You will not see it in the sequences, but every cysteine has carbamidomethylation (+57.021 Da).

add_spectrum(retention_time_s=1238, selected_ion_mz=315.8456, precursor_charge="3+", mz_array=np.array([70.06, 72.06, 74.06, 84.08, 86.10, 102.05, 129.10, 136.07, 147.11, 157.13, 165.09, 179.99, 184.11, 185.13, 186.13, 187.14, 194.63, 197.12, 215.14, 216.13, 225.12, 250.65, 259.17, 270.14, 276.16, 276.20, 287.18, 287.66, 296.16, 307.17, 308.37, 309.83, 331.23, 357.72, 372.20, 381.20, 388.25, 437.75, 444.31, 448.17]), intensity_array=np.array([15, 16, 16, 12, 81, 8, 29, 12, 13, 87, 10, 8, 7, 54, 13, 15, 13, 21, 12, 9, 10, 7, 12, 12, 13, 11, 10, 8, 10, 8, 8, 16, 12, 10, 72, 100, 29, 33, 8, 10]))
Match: AIEDEIKK (prob. 0.75)
Observed mass: 944.515 Da
Explained peaks: 74.06 (y1 2+) | 84.08 (Imm-K-NH3) | 86.10 (Imm-L/I) | 102.05 (Imm-E) | 129.10 (y1-H2O) | 147.11 (y1) | 157.13 (a2) | 185.13 (b2) | 186.13 (y3-NH3 2+) | 259.17 (y4 2+) | 296.16 (b3-H2O) | 372.20 (y6-H2O 2+) | 381.20 (y6 2+) | 437.75 (y7 2+)

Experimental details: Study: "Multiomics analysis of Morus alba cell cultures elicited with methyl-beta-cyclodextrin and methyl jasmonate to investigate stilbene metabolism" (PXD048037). The sample was obtained from Morus alba. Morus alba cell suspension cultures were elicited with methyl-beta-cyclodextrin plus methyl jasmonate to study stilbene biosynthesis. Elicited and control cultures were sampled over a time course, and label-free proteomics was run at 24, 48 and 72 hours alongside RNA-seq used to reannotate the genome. Peptides were produced with trypsin as the protease. Note that the data were acquired on 6550 iFunnel Q-TOF LC/MS with CID fragmentation.